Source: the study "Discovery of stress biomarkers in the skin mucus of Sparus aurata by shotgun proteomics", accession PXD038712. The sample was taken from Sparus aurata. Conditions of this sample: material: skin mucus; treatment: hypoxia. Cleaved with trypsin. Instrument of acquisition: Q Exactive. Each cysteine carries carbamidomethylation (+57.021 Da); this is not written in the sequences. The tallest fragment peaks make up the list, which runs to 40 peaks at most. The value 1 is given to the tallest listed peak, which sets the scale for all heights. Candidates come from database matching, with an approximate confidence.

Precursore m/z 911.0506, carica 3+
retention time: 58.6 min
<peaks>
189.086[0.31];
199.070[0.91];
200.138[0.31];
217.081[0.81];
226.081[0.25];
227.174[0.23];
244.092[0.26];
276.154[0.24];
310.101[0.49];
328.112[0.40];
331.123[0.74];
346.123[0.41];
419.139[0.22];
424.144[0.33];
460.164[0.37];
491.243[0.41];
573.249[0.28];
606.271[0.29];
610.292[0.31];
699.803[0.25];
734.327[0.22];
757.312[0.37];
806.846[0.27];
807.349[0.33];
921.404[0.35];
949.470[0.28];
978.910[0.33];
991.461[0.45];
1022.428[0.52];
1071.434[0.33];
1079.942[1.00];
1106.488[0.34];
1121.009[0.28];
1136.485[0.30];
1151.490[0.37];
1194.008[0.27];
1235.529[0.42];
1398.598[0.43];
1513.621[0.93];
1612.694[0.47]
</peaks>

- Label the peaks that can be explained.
  - 276.154: y2 +EK
- 491.243: y4 +SQ
- 606.271: y5 +D
- 734.327: y6 +Q
- 991.461: y8 +EK
- 1106.488: y9 +D
- 1235.529: y10 +E
- 1398.598: y11 +Y
- 699.803: y11²⁺
- 1513.621: y12 +D
- 757.312: y12²⁺
- 1612.694: y13 +V
- 806.846: y13²⁺
- 921.404: y15²⁺ +TQ
- 978.910: y16²⁺ +D
- 1022.428: y17²⁺ +S
- 1079.942: y18²⁺ +D
- 1136.485: y19²⁺ +L
- 217.081: b2 +[Acetyl]-SS
- 346.123: b3 +E
- 460.164: b4 +N
- 573.249: b5 +L
- 1071.434: y18-NH3²⁺
- 199.070: b2-H2O
- 328.112: b3-H2O
- 189.086: a2
- 226.081: int EN-H2O
- 244.092: int EN
- 331.123: int SEN
- 419.139: int DSDT
- 807.349: y13²⁺+i

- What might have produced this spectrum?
  [Acetyl]-SSENLDSDTQVDYEDEKQDSQEK
Certainty: 0.99

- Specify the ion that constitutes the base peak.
  The signal at m/z 1079.942 corresponds to y18²⁺, namely the last 18 residues (DSDTQVDYEDEKQDSQEK), charge 2+.

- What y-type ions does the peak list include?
  y2, y4, y5, y6, y8, y9, y10, y11, y12, y13, y15, y16, y17, y18 and y19.